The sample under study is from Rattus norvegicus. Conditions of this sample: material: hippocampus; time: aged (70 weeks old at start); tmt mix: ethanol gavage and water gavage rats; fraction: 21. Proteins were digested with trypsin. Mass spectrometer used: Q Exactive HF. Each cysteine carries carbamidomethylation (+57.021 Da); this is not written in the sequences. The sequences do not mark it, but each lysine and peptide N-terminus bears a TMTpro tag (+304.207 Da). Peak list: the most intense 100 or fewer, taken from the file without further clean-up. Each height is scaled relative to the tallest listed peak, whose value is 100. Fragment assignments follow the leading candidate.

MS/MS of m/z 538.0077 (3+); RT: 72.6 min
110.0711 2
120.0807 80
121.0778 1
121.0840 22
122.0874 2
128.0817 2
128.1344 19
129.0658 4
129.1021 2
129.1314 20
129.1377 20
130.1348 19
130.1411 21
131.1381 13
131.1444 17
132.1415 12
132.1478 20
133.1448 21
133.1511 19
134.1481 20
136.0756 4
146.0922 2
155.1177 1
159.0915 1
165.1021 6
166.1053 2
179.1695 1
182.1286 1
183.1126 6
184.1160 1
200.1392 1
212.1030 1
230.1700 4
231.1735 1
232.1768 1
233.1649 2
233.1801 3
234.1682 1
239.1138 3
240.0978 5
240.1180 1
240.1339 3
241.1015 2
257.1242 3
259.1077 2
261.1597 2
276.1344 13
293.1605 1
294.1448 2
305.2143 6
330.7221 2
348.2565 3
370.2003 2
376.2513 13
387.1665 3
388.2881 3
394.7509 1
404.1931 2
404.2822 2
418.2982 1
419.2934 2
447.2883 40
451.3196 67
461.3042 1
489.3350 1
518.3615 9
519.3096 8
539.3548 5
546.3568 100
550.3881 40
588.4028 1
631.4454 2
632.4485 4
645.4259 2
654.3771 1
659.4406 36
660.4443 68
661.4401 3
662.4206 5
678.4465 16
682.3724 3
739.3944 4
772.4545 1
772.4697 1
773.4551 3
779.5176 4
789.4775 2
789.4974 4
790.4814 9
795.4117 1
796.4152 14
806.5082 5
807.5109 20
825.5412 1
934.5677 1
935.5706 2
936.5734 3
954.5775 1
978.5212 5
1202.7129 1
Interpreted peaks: 120.08 -> imm(F), 121.08 -> imm(F) 13C, 122.09 -> imm(F) 13C2, 128.13 -> reporter ion, 129.13 -> reporter ion, 129.14 -> reporter ion, 130.13 -> reporter ion, 130.14 -> reporter ion, 131.14 -> reporter ion, 131.14 -> reporter ion, 132.14 -> reporter ion, 132.15 -> reporter ion, 133.14 -> reporter ion, 133.15 -> reporter ion, 134.15 -> reporter ion, 233.16 -> internal LF-CO, 257.12 -> internal QQ, 261.16 -> internal LF, 276.13 -> internal FQ, 305.21 -> whole tag, 348.26 -> a1, 376.25 -> b1, 404.19 -> internal FQQ, 419.29 -> a2, 447.29 -> b2, 451.32 -> y1, 518.36 -> a3, 546.36 -> b3, 550.39 -> y2, 631.45 -> a4, 659.44 -> b4, 678.45 -> y3, 789.48 -> y4-NH3, 806.51 -> b5, 934.57 -> b6
Peptide call: AAVLFQQVK [confident, 99%]
Chemical formula: C63[13C]14H128N14[15N]4O18
Monoisotopic mass: 1611.0005 Da
Explained intensity: 73%
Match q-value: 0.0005
Organism: Rattus norvegicus
Neutral mass: 1611.001 Da